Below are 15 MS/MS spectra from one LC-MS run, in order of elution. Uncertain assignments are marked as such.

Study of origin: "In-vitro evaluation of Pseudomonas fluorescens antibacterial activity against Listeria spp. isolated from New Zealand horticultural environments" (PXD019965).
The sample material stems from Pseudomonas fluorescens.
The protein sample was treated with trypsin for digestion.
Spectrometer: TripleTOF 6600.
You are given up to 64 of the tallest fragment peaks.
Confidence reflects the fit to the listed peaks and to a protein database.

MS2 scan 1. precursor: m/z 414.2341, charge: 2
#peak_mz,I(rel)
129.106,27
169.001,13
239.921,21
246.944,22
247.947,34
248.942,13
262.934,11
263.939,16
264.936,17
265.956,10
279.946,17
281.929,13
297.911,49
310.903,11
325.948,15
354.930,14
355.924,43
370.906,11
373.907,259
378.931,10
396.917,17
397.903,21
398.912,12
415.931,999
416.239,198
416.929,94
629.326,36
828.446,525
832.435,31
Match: IALEEPR
Confidence: 0.30
Runners-up: none of these, probability 0.70
What each peak is: nothing assigned

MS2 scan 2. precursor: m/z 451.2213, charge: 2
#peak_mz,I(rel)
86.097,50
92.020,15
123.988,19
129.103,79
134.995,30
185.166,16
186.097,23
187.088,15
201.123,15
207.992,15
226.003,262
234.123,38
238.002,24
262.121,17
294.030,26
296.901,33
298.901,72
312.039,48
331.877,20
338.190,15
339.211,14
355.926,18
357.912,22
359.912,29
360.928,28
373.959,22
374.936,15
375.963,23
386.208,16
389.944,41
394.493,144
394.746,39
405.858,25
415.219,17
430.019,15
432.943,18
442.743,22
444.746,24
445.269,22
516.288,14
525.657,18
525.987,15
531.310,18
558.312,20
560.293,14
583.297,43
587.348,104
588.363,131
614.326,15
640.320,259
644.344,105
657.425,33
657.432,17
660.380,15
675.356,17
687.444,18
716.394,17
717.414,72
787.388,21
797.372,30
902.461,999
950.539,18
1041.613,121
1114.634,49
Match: NFGPAMHK
Confidence: 0.50
Runners-up: none of these, probability 0.50
What each peak is: y3 = 415.219; y5 = 583.297; y6 = 640.320; y7 = 787.388; b2 = 262.121; y1-H2O = 129.103; a2 = 234.123

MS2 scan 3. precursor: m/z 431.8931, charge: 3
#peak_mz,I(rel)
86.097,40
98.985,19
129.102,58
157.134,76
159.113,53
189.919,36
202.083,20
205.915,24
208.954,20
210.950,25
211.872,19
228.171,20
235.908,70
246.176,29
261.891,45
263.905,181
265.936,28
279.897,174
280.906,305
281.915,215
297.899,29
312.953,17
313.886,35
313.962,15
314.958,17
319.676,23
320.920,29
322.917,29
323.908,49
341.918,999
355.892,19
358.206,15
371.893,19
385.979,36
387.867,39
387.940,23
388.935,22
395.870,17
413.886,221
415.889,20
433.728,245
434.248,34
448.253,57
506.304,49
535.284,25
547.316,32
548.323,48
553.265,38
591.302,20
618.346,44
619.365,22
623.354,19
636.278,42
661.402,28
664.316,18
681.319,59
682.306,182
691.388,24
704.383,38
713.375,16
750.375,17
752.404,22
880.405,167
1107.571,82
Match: none found

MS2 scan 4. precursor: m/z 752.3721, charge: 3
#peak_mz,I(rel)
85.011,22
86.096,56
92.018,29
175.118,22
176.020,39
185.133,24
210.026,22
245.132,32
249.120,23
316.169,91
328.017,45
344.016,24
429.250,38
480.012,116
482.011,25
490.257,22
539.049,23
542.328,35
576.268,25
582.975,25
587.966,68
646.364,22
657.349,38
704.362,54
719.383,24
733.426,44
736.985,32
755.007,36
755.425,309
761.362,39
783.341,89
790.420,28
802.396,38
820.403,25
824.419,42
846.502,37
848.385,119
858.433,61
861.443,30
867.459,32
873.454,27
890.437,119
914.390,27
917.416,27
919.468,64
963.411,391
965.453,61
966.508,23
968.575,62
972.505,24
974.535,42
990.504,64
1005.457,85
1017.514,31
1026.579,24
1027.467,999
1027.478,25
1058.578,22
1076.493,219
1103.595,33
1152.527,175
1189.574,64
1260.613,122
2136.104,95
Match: unidentified

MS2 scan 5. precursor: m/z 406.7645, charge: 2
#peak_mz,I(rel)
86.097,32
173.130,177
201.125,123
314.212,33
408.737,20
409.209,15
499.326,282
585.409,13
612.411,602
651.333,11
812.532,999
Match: unidentified

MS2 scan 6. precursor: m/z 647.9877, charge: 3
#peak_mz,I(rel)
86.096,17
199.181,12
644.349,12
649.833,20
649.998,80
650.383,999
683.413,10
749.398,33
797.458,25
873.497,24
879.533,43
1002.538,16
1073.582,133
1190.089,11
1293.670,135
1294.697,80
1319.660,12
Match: not identified

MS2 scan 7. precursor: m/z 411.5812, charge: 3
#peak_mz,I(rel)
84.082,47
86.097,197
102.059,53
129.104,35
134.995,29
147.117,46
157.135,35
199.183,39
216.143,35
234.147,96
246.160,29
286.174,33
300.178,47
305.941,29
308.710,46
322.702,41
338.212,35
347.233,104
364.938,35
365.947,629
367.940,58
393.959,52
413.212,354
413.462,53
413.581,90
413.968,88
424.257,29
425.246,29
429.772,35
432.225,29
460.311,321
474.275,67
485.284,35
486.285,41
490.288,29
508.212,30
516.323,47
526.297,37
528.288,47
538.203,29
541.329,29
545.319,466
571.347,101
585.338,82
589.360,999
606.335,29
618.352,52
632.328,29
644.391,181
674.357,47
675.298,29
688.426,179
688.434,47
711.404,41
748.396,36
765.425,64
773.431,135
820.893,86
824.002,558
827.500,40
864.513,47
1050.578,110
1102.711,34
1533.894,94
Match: MKTALVELISK
Confidence: 0.95
Bonds covered: 6 of 10 | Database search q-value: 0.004 | Residues whose order the peaks leave open: M1-A4, S10-K11
What each peak is: y2 = 234.147; y3 = 347.233; y4 = 460.311; y5 = 589.360; y6 = 688.426; b4 = 432.225; b5 = 545.319; b6 = 644.391; b6(2+) = 322.702; b7 = 773.431; y1-H2O = 129.104; y5-H2O = 571.347; y5-H2O(2+) = 286.174; b5-NH3 = 528.288; K-NH3 immonium = 84.082; L/I immonium = 86.097

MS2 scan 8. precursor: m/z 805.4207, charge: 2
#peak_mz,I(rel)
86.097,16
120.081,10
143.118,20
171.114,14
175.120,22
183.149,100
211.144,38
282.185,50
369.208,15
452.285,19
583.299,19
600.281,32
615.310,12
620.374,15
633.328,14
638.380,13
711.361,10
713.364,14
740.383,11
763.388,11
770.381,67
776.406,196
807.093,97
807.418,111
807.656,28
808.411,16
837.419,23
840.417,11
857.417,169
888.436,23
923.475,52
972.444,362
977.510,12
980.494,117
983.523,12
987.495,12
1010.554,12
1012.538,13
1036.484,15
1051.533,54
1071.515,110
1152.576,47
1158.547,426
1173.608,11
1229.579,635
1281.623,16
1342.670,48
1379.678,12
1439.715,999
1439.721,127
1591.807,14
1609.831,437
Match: AVPIASVDSGLYFDR
Confidence: 0.90
Bonds covered: 12 of 14 | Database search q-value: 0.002 | Residues whose order the peaks leave open: A1-V2, F13-D14
What each peak is: y1 = 175.120; y4 = 600.281; y5 = 713.364; y6 = 770.381; y7 = 857.417; y8 = 972.444; y9 = 1071.515; y10 = 1158.547; y11 = 1229.579; y12 = 1342.670; y13 = 1439.715; b2 = 171.114; b5 = 452.285; b7 = 638.380; b11 = 1010.554; b12 = 1173.608; y13-H2O(2+) = 711.361; b7-H2O = 620.374; a2 = 143.118; prec = 1609.831; internal PI-CO = 183.149; internal PI = 211.144; L/I immonium = 86.097; F immonium = 120.081

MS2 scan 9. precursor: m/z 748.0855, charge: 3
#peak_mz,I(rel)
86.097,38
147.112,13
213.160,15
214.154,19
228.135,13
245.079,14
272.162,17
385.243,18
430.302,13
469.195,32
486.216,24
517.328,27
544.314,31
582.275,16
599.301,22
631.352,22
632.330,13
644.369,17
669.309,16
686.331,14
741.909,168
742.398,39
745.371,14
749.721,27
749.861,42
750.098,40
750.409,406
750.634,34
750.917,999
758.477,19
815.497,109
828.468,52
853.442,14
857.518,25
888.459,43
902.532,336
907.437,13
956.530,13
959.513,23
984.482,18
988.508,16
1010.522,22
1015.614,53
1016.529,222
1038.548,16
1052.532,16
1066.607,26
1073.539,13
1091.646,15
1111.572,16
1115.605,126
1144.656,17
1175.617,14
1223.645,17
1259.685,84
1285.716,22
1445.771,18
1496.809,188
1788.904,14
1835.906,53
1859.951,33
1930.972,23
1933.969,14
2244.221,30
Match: unknown

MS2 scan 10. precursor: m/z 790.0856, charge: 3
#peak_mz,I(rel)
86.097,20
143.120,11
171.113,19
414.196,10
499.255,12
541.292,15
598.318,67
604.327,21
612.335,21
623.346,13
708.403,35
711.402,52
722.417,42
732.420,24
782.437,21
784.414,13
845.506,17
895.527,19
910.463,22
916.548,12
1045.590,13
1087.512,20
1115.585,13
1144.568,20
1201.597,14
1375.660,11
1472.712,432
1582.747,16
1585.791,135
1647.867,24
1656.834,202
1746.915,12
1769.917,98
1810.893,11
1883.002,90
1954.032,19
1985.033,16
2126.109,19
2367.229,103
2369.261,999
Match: no peptide assigned
Seems to contain ions of: ITGITHVPYNDLEALKAAVSEK, 3+, precursor 790.43. Ions: y6 = 604.327; b7 = 722.417; y7 = 732.420; y8 = 845.506; y9 = 916.548; y10 = 1045.590; y15 = 1647.867; y18 = 1985.033

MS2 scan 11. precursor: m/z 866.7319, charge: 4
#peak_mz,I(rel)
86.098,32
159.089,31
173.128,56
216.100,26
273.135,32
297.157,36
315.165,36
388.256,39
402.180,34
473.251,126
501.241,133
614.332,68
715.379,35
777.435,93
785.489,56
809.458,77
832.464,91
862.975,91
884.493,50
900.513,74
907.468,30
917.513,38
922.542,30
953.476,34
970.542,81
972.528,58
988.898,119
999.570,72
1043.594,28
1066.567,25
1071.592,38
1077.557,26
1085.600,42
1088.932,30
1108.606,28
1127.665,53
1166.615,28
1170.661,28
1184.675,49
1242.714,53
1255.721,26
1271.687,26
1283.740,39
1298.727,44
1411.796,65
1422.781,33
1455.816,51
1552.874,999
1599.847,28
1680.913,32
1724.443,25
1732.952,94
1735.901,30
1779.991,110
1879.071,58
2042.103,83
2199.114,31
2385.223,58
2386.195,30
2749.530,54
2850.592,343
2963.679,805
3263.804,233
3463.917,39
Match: no reliable match

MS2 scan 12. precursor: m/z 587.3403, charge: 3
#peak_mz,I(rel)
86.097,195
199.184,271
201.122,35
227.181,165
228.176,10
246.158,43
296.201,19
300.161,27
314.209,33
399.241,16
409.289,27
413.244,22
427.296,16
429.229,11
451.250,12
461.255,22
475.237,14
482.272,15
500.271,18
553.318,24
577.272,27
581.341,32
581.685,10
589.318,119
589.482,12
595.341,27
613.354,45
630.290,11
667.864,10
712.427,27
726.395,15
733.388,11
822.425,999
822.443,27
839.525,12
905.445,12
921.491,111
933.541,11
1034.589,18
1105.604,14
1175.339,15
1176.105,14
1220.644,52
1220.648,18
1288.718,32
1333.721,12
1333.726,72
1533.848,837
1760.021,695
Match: LLSLSGLAAAIFAASAGAR
Confidence: 0.65
Runners-up: none of these, probability 0.35
What each peak is: y2 = 246.158; y5 = 461.255; y13(2+) = 595.341; y15 = 1333.721; y17 = 1533.848; b3 = 314.209; b4 = 427.296; b3-H2O = 296.201; a2 = 199.184; prec-H2O(3+) = 581.341; prec = 1760.021; L/I immonium = 86.097

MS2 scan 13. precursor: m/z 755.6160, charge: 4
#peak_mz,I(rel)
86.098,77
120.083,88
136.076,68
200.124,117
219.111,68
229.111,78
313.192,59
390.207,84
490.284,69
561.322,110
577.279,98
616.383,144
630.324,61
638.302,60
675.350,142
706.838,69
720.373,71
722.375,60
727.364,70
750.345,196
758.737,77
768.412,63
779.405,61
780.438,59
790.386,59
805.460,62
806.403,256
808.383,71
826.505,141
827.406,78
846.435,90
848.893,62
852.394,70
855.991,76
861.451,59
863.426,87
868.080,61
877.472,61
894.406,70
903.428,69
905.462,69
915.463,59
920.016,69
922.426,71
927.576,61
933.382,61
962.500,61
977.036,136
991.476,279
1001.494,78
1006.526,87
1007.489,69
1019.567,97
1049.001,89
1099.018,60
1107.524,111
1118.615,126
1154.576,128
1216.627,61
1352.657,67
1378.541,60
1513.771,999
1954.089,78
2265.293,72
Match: GAALSAAGMDRVTGDHMGMLATVMNALAMR
Confidence: 0.90
Bonds covered: 8 of 29 | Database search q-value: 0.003 | Residues whose order the peaks leave open: G1-L4, S5-R11, V12-A21, L27-R30
What each peak is: y4 = 490.284; y5 = 561.322; y6 = 675.350; y7 = 806.403; y8 = 905.462; y9 = 1006.526; b4 = 313.192; b11 = 1001.494; b21(2+) = 1007.489; b23(2+) = 1107.524; b22-H2O(2+) = 1049.001; b23-NH3(2+) = 1099.018; L/I immonium = 86.098

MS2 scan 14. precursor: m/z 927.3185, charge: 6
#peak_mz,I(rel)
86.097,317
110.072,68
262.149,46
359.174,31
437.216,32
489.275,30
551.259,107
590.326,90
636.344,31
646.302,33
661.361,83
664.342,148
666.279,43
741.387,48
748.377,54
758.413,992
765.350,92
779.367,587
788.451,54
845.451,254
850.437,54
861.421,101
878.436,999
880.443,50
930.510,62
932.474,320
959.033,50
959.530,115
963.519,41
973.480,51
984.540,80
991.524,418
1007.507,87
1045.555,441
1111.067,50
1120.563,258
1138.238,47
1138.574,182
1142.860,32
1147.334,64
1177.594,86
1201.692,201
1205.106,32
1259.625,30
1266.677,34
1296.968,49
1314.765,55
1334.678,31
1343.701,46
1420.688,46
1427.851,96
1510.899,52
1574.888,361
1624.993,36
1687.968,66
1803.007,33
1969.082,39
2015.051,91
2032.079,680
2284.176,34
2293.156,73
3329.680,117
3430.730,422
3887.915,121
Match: none found

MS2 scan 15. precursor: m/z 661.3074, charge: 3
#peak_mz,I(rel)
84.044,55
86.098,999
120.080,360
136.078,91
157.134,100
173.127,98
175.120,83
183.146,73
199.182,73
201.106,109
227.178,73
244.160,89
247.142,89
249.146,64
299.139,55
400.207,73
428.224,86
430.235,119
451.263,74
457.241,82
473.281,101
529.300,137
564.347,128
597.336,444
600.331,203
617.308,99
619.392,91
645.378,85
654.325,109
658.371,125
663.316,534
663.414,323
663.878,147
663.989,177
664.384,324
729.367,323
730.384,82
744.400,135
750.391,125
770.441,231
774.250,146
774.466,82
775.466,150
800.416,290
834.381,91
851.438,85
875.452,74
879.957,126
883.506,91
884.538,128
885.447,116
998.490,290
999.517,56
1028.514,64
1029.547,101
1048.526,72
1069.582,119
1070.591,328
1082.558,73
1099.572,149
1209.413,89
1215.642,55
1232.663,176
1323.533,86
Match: none found